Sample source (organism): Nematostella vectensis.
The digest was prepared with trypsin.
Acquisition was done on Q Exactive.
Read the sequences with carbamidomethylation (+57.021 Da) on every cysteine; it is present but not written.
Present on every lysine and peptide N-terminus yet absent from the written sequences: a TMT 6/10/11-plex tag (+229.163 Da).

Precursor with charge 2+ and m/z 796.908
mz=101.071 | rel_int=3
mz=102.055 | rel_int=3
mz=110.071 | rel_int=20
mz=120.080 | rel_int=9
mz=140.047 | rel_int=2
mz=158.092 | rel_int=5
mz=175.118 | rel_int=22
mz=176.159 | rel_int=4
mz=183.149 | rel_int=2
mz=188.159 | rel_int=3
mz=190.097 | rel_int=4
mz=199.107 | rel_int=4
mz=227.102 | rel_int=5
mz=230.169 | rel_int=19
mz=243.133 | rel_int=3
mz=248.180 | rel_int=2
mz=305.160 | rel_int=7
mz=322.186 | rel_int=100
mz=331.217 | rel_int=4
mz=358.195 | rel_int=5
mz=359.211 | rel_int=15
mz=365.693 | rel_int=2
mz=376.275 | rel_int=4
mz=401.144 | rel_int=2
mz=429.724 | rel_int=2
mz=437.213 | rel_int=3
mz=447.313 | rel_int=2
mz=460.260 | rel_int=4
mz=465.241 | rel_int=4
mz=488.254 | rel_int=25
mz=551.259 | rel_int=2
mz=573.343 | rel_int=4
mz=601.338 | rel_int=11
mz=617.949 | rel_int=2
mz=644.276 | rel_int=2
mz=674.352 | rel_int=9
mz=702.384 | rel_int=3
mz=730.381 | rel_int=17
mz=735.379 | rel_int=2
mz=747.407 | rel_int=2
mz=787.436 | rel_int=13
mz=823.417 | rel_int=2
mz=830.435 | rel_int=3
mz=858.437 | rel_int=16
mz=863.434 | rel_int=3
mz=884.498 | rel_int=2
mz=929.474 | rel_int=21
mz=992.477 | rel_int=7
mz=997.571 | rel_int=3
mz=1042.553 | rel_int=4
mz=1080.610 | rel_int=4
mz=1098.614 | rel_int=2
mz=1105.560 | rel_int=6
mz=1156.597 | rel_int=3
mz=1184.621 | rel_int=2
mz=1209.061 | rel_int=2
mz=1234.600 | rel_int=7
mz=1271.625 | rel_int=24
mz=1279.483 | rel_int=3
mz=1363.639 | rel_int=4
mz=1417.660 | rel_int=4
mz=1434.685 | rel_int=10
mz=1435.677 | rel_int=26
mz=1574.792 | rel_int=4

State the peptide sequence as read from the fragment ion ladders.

Precursor m/z 796.908, charge 2+, neutral mass 1591.801 Da.

Starting from water plus a proton (19.018), the y series reads from the C-terminus:
y1 175.118: +156.100 = R
y2 322.186: +147.068 = F
y3 437.213: +115.027 = D
y4 551.259: +114.046 = N
y6 735.379: +184.120 = a gap consistent with A + L/I
y7 863.434: +128.055 = Q
y8 992.477: +129.043 = E
y9 1105.560: +113.083 = L/I
y10 1234.600: +129.040 = E
Final y -> MH+: 358.21 = E with the terminal +229.16

The b ladder begins at 1.007 (a proton) and is read from the N-terminus:
b1 359.211: +358.204 = E with the terminal +229.16
b2 488.254: +129.043 = E
b3 601.338: +113.084 = L/I
b4 730.381: +129.043 = E
b5 858.437: +128.056 = Q
b6 929.474: +71.037 = A
b7 1042.553: +113.079 = L/I
b8 1156.597: +114.044 = N
b9 1271.625: +115.028 = D
MH+ - H2O - last b ion: 303.17 = a gap consistent with F + R

Result: EEIEQAINDFR, 1591.804 Da (calculated). Note that the steps do not separate L from I.

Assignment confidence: 0.99
Peaks accounted for: 101.071 = imm. Q | 102.055 = imm. E | 120.080 = imm. F | 158.092 = y1-NH3 | 175.118 = y1 | 230.169 = cleaved tag | 243.133 = int. EI | 305.160 = y2-NH3 | 322.186 = y2 | 331.217 = a1 | 359.211 = b1 | 437.213 = y3 | 460.260 = a2 | 488.254 = b2 | 551.259 = y4 | 573.343 = a3 | 601.338 = b3 | 702.384 = a4 | 730.381 = b4 | 735.379 = y6 | 858.437 = b5 | 863.434 = y7 | 929.474 = b6 | 992.477 = y8 | 1042.553 = b7 | 1105.560 = y9 | 1156.597 = b8 | 1234.600 = y10 | 1271.625 = b9